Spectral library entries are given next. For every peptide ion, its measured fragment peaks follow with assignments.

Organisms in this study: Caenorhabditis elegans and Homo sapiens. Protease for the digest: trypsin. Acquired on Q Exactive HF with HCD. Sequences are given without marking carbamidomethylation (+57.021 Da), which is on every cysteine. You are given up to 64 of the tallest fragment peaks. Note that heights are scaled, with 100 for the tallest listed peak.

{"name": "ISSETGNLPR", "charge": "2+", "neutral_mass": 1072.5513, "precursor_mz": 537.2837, "peak_list": {"86.10": [100, "imm. L/I"],"312.18": 32,"960.48": [23, "y9"],"873.44": [21, "y8"],"110.07": 19,"173.13": [18, "a2"],"147.11": 17,"201.12": [16, "b2"],"129.10": 16,"657.37": [16, "y6"],"175.12": [16, "y1"],"84.08": 14,"272.17": [13, "y2"],"120.08": 13,"102.06": [12, "imm. E"],"130.09": 12,"133.06": 11,"556.32": [11, "y5"],"233.13": 9,"786.40": [8, "y7"],"689.34": 8,"101.07": 8,"526.27": 8,"84.04": [8, "imm. E-H2O"],"129.07": 7,"183.11": [7, "b2-H2O"],"136.08": 7,"244.09": 6,"258.14": 6,"189.09": [6, "internal SE-CO"],"210.03": 6,"255.15": [6, "y2-NH3"],"428.22": [6, "y8-H2O^2"],"217.08": [6, "internal SE"],"393.70": 6,"503.17": 5,"171.15": 5,"216.57": 5,"300.06": 5,"270.14": [5, "b3-H2O"],"199.18": 5,"204.13": 4,"199.07": [4, "internal SE-H2O"],"155.08": 4,"301.11": 4,"157.13": 4,"171.11": 4,"215.14": 4,"143.08": 4,"155.12": 4,"112.09": [4, "imm. R-NH3"],"87.06": [4, "imm. N"],"385.12": 4,"423.20": 4,"171.08": 3,"286.10": 3,"157.06": 3,"115.09": 3,"173.06": 3,"199.14": 3,"299.06": 3,"127.09": 3,"88.04": 3,"187.07": 3}}
Reliability: 0.99

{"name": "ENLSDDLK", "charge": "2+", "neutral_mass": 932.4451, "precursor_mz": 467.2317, "peak_list": {"86.10": [100, "imm. L/I"],"72.08": 88,"147.11": [56, "y1"],"129.10": [41, "y1-H2O"],"171.15": 41,"157.13": 39,"84.08": [34, "imm. K-NH3"],"130.09": [32, "y1-NH3"],"120.08": 31,"110.07": 30,"70.07": 27,"102.06": [23, "a1"],"84.05": [21, "imm. E-H2O"],"173.13": 21,"155.12": 20,"175.12": 18,"185.13": 17,"260.20": [17, "y2"],"157.10": 17,"183.11": 16,"136.08": 15,"89.07": 15,"246.18": 14,"101.07": 14,"201.12": 13,"74.06": 13,"199.14": 13,"735.37": 12,"577.28": [12, "y5"],"294.15": 11,"185.09": 11,"100.08": 11,"115.09": 10,"215.14": 9,"187.11": 9,"187.07": 9,"226.08": [9, "b2-H2O"],"128.07": 9,"197.13": 8,"129.07": 8,"228.13": 8,"189.12": 8,"88.08": 7,"131.09": 7,"143.12": 7,"143.08": 7,"173.09": 7,"748.36": 7,"318.09": [7, "internal SDD"],"145.10": 7,"144.07": 6,"155.08": 6,"217.12": 6,"171.11": 6,"169.10": 6,"635.37": 6,"118.05": 6,"88.04": [6, "imm. D"],"218.15": 6,"199.07": 6,"490.25": [6, "y4"],"99.06": 6,"240.13": 5,"127.09": 5}}
Reliability: 0.98

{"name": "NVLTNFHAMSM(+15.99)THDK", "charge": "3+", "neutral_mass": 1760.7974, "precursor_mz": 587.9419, "peak_list": {"186.12": [100, "a2"],"202.08": 62,"169.10": 23,"214.12": [21, "b2"],"141.10": 21,"917.49": 20,"874.49": 19,"745.45": 19,"434.23": 18,"533.29": 18,"258.12": 17,"187.09": 15,"230.13": 15,"632.36": 15,"127.09": 14,"546.30": 13,"872.39": [12, "y8-CH4SO"],"936.39": [12, "y8"],"788.45": 12,"256.13": 11,"147.11": [11, "y1"],"129.10": [11, "y1-H2O"],"262.14": [10, "y2"],"660.39": 9,"537.23": [9, "y9^2"],"718.31": [9, "y12^2"],"399.20": [9, "y3"],"175.12": 9,"216.10": 8,"157.06": 8,"185.06": 8,"659.38": 8,"973.56": 8,"301.15": 8,"229.12": 8,"132.08": 8,"742.85": [8, "y13-CH4SO^2"],"787.44": 7,"916.49": 7,"215.14": 7,"1009.46": [7, "y9-CH4SO"],"801.36": [7, "y7-CH4SO"],"187.14": 7,"774.85": [7, "y13^2"],"130.09": [6, "y1-NH3"],"445.25": 6,"505.23": [6, "y9-CH4SO^2"],"500.24": 6,"686.31": [6, "y12-CH4SO^2"],"1073.45": [6, "y9"],"311.17": 6,"865.36": [6, "y7"],"670.31": 6,"413.17": 6,"201.12": 5,"734.32": 5,"197.13": 5,"377.20": 5,"385.17": 5,"185.16": 5,"585.32": 5,"342.20": 5,"416.21": 5,"374.21": 5}}
Reliability: 0.95

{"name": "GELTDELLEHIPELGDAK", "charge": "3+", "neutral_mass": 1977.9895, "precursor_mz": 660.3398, "peak_list": {"729.38": [100, "y7"],"187.07": [61, "b2"],"159.08": [56, "a2"],"218.15": [40, "y2"],"141.07": 34,"346.12": [22, "internal TDE"],"503.28": [20, "y5"],"842.46": [18, "y8"],"979.52": [17, "y9"],"147.11": [17, "y1"],"951.48": 17,"459.21": [16, "internal ELTD"],"245.08": [16, "internal DE"],"840.43": [15, "y15^2"],"215.14": [15, "internal LT"],"358.16": [15, "internal DEL"],"380.19": [15, "internal LEH"],"512.24": [15, "internal PELGD"],"390.20": [15, "y4"],"217.08": [14, "internal TD"],"1108.56": [12, "y10"],"838.39": 12,"187.14": [11, "internal LT-CO"],"789.90": [10, "y14^2"],"300.16": [10, "b3"],"737.35": 9,"227.10": [9, "internal PE"],"493.28": [8, "internal LLEH"],"243.13": [8, "internal EL"],"251.15": [8, "internal HI"],"197.13": [7, "internal LT-H2O"],"267.11": [7, "internal EH"],"572.29": 7,"1221.64": [7, "y11"],"711.37": [7, "y7-H2O"],"611.33": [6, "y11^2"],"850.43": 6,"401.20": [6, "b4"],"667.87": [6, "y12^2"],"330.17": [5, "internal LTD"],"312.16": [5, "internal LTD-H2O"],"632.32": [5, "y6"],"441.20": 5,"490.26": [5, "y9^2"],"555.28": 5,"333.18": [5, "y3"],"732.90": [5, "y13^2+i"],"223.16": [5, "internal HI-CO"],"923.48": 5,"142.12": 5,"897.47": 5,"200.14": [5, "y2-H2O"],"1064.56": 5,"701.34": 5,"583.27": [5, "internal PELGDA"],"732.39": [4, "y13^2"],"340.19": [4, "internal IPE"],"810.40": 4,"199.11": [4, "internal PE-CO"],"431.21": 4,"249.10": [4, "internal EH-H2O"],"622.32": 4,"365.19": [4, "y7^2"],"601.28": 4}}
Reliability: 0.99

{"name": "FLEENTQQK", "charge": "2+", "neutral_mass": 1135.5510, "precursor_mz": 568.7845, "peak_list": {"120.08": [100, "imm. F"],"233.16": [70, "a2"],"86.10": [67, "imm. L/I"],"129.10": [44, "y1-H2O"],"110.07": 43,"147.11": [37, "y1"],"174.14": 32,"173.13": 29,"147.08": 28,"84.08": [28, "imm. K-NH3"],"876.41": [25, "y7"],"175.12": 24,"373.21": 23,"261.16": [17, "b2"],"169.10": 16,"130.09": [16, "y1-NH3"],"102.06": [16, "imm. E"],"84.05": [16, "imm. E-H2O"],"101.07": [15, "imm. Q"],"258.14": [12, "y2-NH3"],"130.05": 12,"411.19": 11,"157.13": 11,"747.37": [10, "y6"],"186.12": 10,"136.08": 10,"173.09": 9,"275.17": [9, "y2"],"201.12": 8,"87.06": [8, "imm. N"],"215.14": 8,"201.09": 8,"127.09": 8,"183.08": 8,"129.07": 8,"143.08": 7,"141.10": 7,"197.13": 7,"213.09": 7,"155.08": 7,"183.11": 7,"386.20": [7, "y3-NH3"],"618.32": [7, "y5"],"157.10": 7,"272.18": 7,"560.32": 7,"138.06": 6,"257.16": [6, "y2-H2O"],"218.11": 6,"185.09": 6,"858.40": [6, "y7-H2O"],"989.48": [6, "y8"],"187.11": 6,"362.70": 6,"251.15": 6,"204.13": 6,"159.11": 6,"100.08": 6,"837.35": 6,"228.13": 6,"102.09": 6,"115.09": 5,"456.18": 5,"145.10": 5}}
Reliability: 0.99

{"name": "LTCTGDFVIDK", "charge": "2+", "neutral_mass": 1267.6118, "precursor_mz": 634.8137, "peak_list": {"147.11": [100, "y1"],"265.15": 78,"129.10": [76, "y1-H2O"],"375.17": [73, "b3"],"101.07": 67,"152.07": 58,"136.08": 54,"130.09": [48, "y1-NH3"],"187.14": [46, "a2"],"260.20": 39,"120.08": [33, "imm. F"],"262.14": [32, "y2"],"215.14": [31, "b2"],"110.07": 29,"175.12": 28,"102.06": 28,"516.32": 27,"133.04": [27, "imm. C(cam)"],"499.29": 27,"183.11": 25,"375.22": [24, "y3"],"814.48": 24,"157.10": 23,"242.15": 23,"263.14": 23,"201.12": 22,"461.24": 21,"191.08": 21,"257.12": 21,"197.13": [20, "b2-H2O"],"629.40": 20,"894.46": [19, "y8"],"187.11": 19,"150.06": 19,"498.31": 18,"793.41": [17, "y7"],"240.10": 17,"388.26": 16,"1054.49": [16, "y9"],"700.44": 16,"371.23": 15,"142.12": 15,"185.17": 15,"462.76": 15,"226.08": 15,"925.51": 14,"197.09": 14,"215.10": 14,"171.08": 14,"185.13": 13,"180.10": 13,"252.13": 13,"169.13": 13,"159.08": 13,"185.09": 13,"181.10": 12,"129.07": 12,"88.04": [12, "imm. D"],"280.13": 12,"119.08": 12,"228.13": 12,"168.07": 12,"226.12": 12,"314.15": 12}}
Reliability: 0.99